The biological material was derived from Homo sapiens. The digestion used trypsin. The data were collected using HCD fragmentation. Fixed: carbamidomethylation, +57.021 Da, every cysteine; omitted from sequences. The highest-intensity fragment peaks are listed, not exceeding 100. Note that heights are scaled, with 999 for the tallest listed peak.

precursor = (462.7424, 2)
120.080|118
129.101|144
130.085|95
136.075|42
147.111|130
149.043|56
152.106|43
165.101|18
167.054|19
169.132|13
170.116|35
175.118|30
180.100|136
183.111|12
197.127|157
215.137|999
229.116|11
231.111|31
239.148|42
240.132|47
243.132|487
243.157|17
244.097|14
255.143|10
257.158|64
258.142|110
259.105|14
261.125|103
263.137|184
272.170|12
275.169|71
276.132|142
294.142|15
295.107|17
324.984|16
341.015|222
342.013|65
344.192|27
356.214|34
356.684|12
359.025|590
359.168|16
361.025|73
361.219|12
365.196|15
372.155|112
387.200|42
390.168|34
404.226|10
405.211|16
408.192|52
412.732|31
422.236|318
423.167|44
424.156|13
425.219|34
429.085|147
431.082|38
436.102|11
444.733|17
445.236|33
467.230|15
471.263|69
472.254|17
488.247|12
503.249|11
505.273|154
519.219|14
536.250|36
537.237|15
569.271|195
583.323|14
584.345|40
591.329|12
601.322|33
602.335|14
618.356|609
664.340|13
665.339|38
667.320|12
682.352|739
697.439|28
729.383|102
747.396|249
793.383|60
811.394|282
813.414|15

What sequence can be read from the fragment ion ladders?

The uncharged mass of the precursor at m/z 462.7424 (2+) is 923.470 Da.

y ions: C-terminus first, starting mass water plus a proton (19.018):
y1 147.111: +128.093 = K
y2 275.169: +128.058 = Q
y3 422.236: +147.067 = F
y4 569.271: +147.035 = M(+15.99)
y5 682.352: +113.081 = L/I
y6 811.394: +129.042 = E
Beyond the last y ion, up to the whole peptide (MH+): 113.08 = L/I

Reading from the N-terminal end, the b series starts at a proton (1.007):
b2 243.132: +242.125 = a gap consistent with E + L/I, or K + N
b3 356.214: +113.082 = L/I
b4 503.249: +147.035 = M(+15.99)
From: last b ion; to: whole peptide (MH+ - H2O); difference: 403.22 = an open gap

Match: LELM[Oxidation]FQK, calculated mass 923.479 Da. Caveat: nothing in these steps tells L from I.

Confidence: firm, 99%
Interpreted peaks: 147.111 = y1 | 275.169 = y2 | 422.236 = y3 | 569.271 = y4 | 682.352 = y5 | 811.394 = y6 | 243.132 = b2 | 356.214 = b3 | 503.249 = b4 | 129.101 = y1-H2O | 130.085 = y1-NH3 | 257.158 = y2-H2O | 258.142 = y2-NH3 | 404.226 = y3-H2O | 405.211 = y3-NH3 | 505.273 = y4-CH4SO | 618.356 = y5-CH4SO | 747.396 = y6-CH4SO | 793.383 = y6-H2O | 215.137 = a2 | 261.125 = int. LM[Oxidation] | 276.132 = int. FQ | 295.107 = int. M[Oxidation]F | 372.155 = int. ELM[Oxidation]-H2O | 390.168 = int. ELM[Oxidation] | 408.192 = int. LM[Oxidation]F | 423.167 = int. M[Oxidation]FQ | 536.250 = int. LM[Oxidation]FQ | 537.237 = int. ELM[Oxidation]F | 120.080 = immonium F